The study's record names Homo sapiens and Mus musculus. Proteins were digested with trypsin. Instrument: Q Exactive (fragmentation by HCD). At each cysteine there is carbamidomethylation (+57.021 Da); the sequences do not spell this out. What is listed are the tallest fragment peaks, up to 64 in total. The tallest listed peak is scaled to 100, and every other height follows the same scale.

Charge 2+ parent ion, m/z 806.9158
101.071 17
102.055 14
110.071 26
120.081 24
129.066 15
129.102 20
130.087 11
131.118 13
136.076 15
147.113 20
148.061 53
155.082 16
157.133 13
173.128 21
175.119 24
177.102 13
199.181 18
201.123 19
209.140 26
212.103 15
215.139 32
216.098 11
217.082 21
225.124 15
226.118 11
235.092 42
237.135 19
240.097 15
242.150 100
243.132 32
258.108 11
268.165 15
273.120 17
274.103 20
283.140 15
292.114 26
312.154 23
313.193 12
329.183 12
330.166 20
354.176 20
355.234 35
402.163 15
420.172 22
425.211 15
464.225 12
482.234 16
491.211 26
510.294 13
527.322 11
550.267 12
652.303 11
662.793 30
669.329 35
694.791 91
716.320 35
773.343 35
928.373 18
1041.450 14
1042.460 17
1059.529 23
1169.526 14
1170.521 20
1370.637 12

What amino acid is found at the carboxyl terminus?
E (glutamate).

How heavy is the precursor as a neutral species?
By the relation M = (m/z − 1.00728) × 2, M is 1611.817 Da.

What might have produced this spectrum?
LQLATLEAGPGAAGAGSE
Confidence: 99%
Other contenders: nothing close

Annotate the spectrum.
[(242.150, "b2"), (148.061, "y1"), (235.092, "y2"), (355.234, "b3"), (716.320, "y9"), (773.343, "y10"), (491.211, "y6"), (292.114, "y3"), (420.172, "y5"), (217.082, "y2-18"), (274.103, "y3-18"), (354.176, "int(PGAAG)"), (273.120, "int(GAGS)"), (101.071, "Imm-Q"), (225.124, "b2-17"), (240.097, "int(EAG-18)"), (402.163, "y5-18"), (283.140, "int(AGPG)"), (425.211, "int(PGAAGA)"), (212.103, "int(GPG)"), (102.055, "Imm-E"), (510.294, "b5-17"), (216.098, "int(AGS)"), (527.322, "b5"), (226.118, "int(AGP)"), (258.108, "int(EAG)")]

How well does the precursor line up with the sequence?
The theoretical value, m/z 806.9125, yields a relative error of +4.1 ppm.

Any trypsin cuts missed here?
No, none.

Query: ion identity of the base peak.
The peak at m/z 242.150 is assigned to b2, which represents the first 2 residues (LQ), charge 1+.